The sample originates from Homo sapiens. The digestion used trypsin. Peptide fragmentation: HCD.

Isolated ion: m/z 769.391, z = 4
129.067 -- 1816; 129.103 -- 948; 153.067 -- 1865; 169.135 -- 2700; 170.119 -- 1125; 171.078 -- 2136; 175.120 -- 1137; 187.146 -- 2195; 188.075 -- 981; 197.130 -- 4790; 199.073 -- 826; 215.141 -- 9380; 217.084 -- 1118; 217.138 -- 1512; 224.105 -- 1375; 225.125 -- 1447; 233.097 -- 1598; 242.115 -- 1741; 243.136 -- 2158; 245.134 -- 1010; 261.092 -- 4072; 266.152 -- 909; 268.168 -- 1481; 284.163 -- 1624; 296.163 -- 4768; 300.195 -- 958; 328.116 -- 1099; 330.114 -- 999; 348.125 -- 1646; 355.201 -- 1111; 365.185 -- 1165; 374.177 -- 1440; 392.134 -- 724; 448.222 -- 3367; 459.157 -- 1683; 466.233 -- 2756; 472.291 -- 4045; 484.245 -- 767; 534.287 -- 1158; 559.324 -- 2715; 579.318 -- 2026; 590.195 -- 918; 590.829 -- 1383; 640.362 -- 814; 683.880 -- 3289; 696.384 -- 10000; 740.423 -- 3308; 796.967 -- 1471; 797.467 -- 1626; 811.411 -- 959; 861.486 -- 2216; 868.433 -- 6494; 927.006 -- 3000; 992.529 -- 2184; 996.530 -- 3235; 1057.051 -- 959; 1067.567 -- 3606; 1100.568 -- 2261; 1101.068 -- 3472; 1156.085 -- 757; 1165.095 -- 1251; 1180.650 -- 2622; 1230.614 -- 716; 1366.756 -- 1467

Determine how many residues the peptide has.
Peptide length = 28 residues.

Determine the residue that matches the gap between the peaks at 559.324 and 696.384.
Taking the difference yields 137.060, in agreement with histidine (H), residue mass 137.059.

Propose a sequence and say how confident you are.
EIASTLMESEMMEILSVLAKGDHSPVTR, 0.99

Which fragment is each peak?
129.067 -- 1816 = none; 129.103 -- 948 = none; 153.067 -- 1865 = none; 169.135 -- 2700 = int. PV-CO; 170.119 -- 1125 = none; 171.078 -- 2136 = none; 175.120 -- 1137 = y1; 187.146 -- 2195 = none; 188.075 -- 981 = none; 197.130 -- 4790 = int. PV; 199.073 -- 826 = int. ES-H2O; 215.141 -- 9380 = a2; 217.084 -- 1118 = int. ES; 217.138 -- 1512 = int. LM-CO; 224.105 -- 1375 = none; 225.125 -- 1447 = b2-H2O; 233.097 -- 1598 = int. ME-CO; 242.115 -- 1741 = none; 243.136 -- 2158 = b2; 245.134 -- 1010 = int. LM; 261.092 -- 4072 = int. ME; 266.152 -- 909 = int. SPV-H2O; 268.168 -- 1481 = none; 284.163 -- 1624 = int. SPV; 296.163 -- 4768 = b3-H2O; 300.195 -- 958 = int. LSV; 328.116 -- 1099 = none; 330.114 -- 999 = int. MES-H2O; 348.125 -- 1646 = int. MES; 355.201 -- 1111 = none; 365.185 -- 1165 = none; 374.177 -- 1440 = int. LME; 392.134 -- 724 = int. EMM; 448.222 -- 3367 = none; 459.157 -- 1683 = none; 466.233 -- 2756 = none; 472.291 -- 4045 = y4; 484.245 -- 767 = b5-H2O; 534.287 -- 1158 = y10(2+); 559.324 -- 2715 = y5; 579.318 -- 2026 = none; 590.195 -- 918 = none; 590.829 -- 1383 = y11(2+); 640.362 -- 814 = y12(2+); 683.880 -- 3289 = y13(2+); 696.384 -- 10000 = y6; 740.423 -- 3308 = y14(2+); 796.967 -- 1471 = y15(2+); 797.467 -- 1626 = y15(2+) iso1; 811.411 -- 959 = y7; 861.486 -- 2216 = y16(2+); 868.433 -- 6494 = y8; 927.006 -- 3000 = y17(2+); 992.529 -- 2184 = y18(2+); 996.530 -- 3235 = y9; 1057.051 -- 959 = y19(2+); 1067.567 -- 3606 = y10; 1100.568 -- 2261 = y20(2+); 1101.068 -- 3472 = y20(2+) iso1; 1156.085 -- 757 = y21-H2O(2+); 1165.095 -- 1251 = y21(2+); 1180.650 -- 2622 = y11; 1230.614 -- 716 = y22(2+); 1366.756 -- 1467 = y13

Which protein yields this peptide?
Protein unc-45 homolog A (UNC45A, Q9H3U1), residues 895 to 922.

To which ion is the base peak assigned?
m/z 696.384 is due to y6, that is, the last 6 residues (HSPVTR), charge 1+.

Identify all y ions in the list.
y1, y4, y5, y6, y7, y8, y9, y10, y11, y12, y13, y14, y15, y16, y17, y18, y19, y20, y21 and y22.

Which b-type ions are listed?
b2.